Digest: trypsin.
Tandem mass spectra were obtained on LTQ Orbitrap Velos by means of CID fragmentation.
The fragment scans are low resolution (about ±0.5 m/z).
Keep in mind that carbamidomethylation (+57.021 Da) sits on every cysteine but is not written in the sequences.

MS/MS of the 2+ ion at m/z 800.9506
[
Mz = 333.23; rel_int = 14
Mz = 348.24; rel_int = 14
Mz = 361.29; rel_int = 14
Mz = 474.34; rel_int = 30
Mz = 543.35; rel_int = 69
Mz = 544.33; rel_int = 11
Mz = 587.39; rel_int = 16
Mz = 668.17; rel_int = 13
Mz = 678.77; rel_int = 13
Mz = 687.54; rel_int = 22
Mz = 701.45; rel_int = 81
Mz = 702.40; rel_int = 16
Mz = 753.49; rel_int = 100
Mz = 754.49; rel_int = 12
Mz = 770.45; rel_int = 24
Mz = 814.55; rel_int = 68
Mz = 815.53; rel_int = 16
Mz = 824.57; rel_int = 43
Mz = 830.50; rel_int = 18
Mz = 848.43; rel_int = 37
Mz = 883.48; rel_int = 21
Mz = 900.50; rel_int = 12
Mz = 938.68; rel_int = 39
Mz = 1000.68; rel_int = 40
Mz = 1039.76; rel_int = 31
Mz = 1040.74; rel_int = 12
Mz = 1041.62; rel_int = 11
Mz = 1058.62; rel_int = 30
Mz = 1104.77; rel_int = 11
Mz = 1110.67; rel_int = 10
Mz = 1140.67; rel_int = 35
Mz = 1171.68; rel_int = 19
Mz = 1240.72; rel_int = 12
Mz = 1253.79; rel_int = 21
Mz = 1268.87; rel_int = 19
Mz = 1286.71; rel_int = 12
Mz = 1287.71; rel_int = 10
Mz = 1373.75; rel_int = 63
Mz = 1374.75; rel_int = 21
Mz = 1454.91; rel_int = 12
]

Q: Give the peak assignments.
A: {"753.49": "y6", "543.35": "y4", "824.57": "y7", "938.68": "y8", "848.43": "b8", "1140.67": "y10", "1039.76": "y9", "1058.62": "b10", "1253.79": "y11", "1268.87": "b12", "830.50": "b8-H2O", "333.23": "y2", "348.24": "b3", "668.17": "y12-H2O^2+", "754.49": "y6 isotope", "1040.74": "y9 isotope", "1240.72": "a12", "1454.91": "b13"}

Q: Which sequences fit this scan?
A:
1. TFVLTTNAPLPLWK	90%

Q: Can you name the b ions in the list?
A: b3, b8, b10, b12 and b13.